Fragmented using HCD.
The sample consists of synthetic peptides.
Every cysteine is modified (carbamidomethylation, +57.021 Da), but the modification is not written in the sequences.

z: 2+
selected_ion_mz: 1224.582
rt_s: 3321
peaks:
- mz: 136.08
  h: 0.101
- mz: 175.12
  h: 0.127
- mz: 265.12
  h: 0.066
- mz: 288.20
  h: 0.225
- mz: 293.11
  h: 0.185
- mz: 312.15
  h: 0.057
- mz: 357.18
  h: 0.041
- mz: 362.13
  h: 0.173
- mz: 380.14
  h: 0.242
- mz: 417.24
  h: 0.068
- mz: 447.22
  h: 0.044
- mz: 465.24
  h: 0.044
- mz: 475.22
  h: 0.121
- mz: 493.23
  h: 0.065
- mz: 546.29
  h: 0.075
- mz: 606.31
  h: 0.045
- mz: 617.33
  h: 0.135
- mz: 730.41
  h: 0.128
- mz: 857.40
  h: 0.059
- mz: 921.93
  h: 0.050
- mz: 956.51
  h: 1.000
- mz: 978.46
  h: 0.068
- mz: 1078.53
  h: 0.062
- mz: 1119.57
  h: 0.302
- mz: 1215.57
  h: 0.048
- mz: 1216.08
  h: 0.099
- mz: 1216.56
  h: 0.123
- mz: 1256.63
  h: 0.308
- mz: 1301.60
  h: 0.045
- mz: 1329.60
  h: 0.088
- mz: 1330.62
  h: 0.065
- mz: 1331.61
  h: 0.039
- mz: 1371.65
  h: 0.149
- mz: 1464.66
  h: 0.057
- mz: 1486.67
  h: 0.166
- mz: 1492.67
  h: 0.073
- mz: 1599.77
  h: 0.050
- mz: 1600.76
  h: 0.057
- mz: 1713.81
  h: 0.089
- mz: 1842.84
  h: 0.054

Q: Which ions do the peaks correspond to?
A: y1 +R at 175.12; y2 +L at 288.20; y3 +E at 417.24; y4 +E at 546.29; y5 +A at 617.33; y6 +L at 730.41; y8 +PE at 956.51; y9 +Y at 1119.57; y10 +H at 1256.63; y11 +D at 1371.65; y12 +D at 1486.67; y13 +L at 1599.77; y14 +N at 1713.81; y14++ at 857.40; y15 +E at 1842.84; y15++ at 921.93; y16++ +L at 978.46; y18++ +SL at 1078.53; b2 +YE at 293.11; b3 +S at 380.14; b4 +L at 493.23; b5 +L at 606.31; b11 at 1329.60; b12 +Y at 1492.67; b3-H2O at 362.13; b4-H2O at 475.22; a2 at 265.12; a4 at 465.24; a11 at 1301.60; a12 at 1464.66; prec-H2O++ at 1215.57; prec-NH3++ at 1216.08; int LEN at 357.18; Y immonium at 136.08

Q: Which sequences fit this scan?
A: YESLLENLDDHYPELAEELR [99%]

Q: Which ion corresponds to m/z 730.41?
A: That's y6 at m/z 730.41, in other words the last 6 residues (LAEELR), charge 1+.

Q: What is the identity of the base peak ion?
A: The ion y8 accounts for m/z 956.51: the last 8 residues (PELAEELR), charge 1+.

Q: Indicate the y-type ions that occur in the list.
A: y1, y2, y3, y4, y5, y6, y8, y9, y10, y11, y12, y13, y14, y15, y16 and y18.

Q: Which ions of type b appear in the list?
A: b2, b3, b4, b5, b11 and b12.